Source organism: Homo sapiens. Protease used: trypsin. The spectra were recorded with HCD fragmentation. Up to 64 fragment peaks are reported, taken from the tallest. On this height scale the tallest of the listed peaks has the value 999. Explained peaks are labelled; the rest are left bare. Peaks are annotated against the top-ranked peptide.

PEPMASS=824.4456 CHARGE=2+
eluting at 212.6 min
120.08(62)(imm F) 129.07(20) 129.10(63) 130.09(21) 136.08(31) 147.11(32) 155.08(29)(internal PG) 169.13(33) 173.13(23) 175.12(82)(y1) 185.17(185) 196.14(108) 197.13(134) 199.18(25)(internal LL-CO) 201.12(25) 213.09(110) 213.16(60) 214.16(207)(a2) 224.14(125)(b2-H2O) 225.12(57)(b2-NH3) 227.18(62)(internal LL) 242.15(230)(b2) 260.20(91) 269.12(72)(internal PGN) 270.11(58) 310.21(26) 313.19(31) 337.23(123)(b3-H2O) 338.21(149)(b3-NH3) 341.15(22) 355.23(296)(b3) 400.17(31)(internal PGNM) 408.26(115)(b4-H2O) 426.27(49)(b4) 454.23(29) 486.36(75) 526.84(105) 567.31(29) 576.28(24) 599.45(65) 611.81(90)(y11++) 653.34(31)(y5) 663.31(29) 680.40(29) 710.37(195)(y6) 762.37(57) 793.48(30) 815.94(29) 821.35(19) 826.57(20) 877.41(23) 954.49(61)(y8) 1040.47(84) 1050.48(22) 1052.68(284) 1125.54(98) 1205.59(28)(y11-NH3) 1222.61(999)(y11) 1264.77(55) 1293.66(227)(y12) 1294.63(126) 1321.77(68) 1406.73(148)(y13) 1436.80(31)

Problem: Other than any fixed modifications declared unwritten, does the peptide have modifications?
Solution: Nope.

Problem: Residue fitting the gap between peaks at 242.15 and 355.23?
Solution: The observed gap, 113.08, agrees with the residue mass of leucine or isoleucine (L/I), 113.08.

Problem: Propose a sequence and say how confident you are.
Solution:
#1 QLLAPGNMLGSFMIR	confident

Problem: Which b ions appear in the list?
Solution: b2, b3 and b4.

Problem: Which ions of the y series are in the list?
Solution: y1, y5, y6, y8, y11, y12 and y13.